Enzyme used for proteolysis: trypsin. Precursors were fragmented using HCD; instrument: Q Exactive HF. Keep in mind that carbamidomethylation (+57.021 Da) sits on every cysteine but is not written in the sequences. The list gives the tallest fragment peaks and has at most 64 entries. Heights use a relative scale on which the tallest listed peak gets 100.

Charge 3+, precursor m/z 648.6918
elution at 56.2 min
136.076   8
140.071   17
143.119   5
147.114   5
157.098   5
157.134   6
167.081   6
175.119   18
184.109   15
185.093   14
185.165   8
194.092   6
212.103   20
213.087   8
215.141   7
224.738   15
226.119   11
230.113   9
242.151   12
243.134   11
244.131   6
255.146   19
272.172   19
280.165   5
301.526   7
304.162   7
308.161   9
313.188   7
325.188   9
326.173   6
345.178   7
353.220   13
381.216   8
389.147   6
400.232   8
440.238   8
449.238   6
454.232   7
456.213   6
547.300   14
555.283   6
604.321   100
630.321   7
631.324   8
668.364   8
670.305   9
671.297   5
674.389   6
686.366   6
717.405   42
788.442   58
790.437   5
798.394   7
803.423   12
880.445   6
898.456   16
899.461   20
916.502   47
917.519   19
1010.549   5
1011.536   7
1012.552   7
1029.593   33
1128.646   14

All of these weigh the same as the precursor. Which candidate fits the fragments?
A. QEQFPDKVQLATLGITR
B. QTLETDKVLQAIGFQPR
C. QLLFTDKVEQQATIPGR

B, namely QTLETDKVLQAIGFQPR.

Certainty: 99%
What each peak is: 175.12: y1, 272.17: y2, 400.23: y3, 547.30: y4, 604.32: y5, 717.41: y6, 788.44: y7, 916.50: y8, 1029.59: y9, 1128.65: y10, 230.11: b2, 255.15: y2-NH3, 1012.55: y9-NH3, 212.10: b2-H2O, 213.09: b2-NH3, 325.19: b3-H2O, 326.17: b3-NH3, 454.23: b4-H2O, 555.28: b5-H2O, 670.31: b6-H2O, 798.39: b7-H2O, 898.46: b8-NH3, 449.24: b8-H2O++, 1010.55: b9-H2O, 1011.54: b9-NH3, 215.14: internal-TL, 226.12: internal-QP, 242.15: internal-LQ, 243.13: internal-LE, 244.13: internal-DK, 313.19: internal-LQA, 345.18: internal-TDK